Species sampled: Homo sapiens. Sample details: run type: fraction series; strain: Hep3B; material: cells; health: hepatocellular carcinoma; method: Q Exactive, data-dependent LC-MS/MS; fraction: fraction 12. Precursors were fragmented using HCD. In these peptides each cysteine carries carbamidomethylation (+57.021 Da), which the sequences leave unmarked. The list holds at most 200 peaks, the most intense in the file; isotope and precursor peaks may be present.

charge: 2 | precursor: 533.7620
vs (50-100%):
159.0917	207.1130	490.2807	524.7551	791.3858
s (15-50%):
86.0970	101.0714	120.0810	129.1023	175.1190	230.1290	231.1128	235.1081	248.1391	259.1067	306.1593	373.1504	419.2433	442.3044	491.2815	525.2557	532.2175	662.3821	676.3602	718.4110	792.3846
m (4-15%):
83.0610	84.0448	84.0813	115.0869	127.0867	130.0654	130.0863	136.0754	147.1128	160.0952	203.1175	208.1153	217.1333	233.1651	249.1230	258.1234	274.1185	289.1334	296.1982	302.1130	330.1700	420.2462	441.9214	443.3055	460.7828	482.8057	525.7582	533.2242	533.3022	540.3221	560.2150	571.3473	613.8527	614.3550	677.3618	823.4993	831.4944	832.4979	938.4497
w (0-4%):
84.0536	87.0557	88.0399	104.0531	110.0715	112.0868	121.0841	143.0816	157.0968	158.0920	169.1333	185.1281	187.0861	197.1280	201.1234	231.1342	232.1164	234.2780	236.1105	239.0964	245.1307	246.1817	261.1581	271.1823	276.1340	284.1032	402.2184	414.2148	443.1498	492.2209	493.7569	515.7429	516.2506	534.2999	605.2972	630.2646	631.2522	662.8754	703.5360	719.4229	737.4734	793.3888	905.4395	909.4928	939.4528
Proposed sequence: QFDWALMR - very strong, 99%
Chemical formula: C49H71N13O12S; Monoisotopic mass: 1065.5066 Da; Matched intensity: 59%; Bond coverage: 7 of 7; From protein: Leucine-rich PPR motif-containing protein, mitochondrial (LRPPRC, P42704); Position in protein: 82-89; Measured neutral mass: 1065.509 Da
Assigned peaks: y1 at 175.1190, y2 at 306.1593, y3 at 419.2433, y4 at 490.2807, y5 at 676.3602, y6 at 791.3858, y7 at 938.4497, b2 at 276.1340, y1-NH3 at 158.0920, y2-NH3 at 289.1334, y3-NH3 at 402.2184, y5-NH3^2 at 330.1700, b2-H2O at 258.1234, b2-NH3 at 259.1067, b3-H2O at 373.1504, b4-NH3 at 560.2150, b5-H2O at 630.2646, b5-NH3 at 631.2522, a1 at 101.0714, a2 at 248.1391, prec-H2O^2 at 524.7551, int. AL at 185.1281, int. LM at 245.1307, int. DW-CO at 274.1185, int. DW at 302.1130, imm(Q-NH3) at 84.0448, imm(L/I) at 86.0970, imm(D) at 88.0399, imm(M) at 104.0531, imm(R-NH3) at 112.0868, imm(F) at 120.0810, imm(W) at 159.0917, imm(F) isotope at 121.0841, imm(W) isotope at 160.0952, y3 isotope at 420.2462, y4 isotope at 491.2815, prec-H2O^2 isotope at 525.2557, prec-H2O^2 2nd isotope at 525.7582, y5 isotope at 677.3618, y6 isotope at 792.3846, y6 2nd isotope at 793.3888, y7 isotope at 939.4528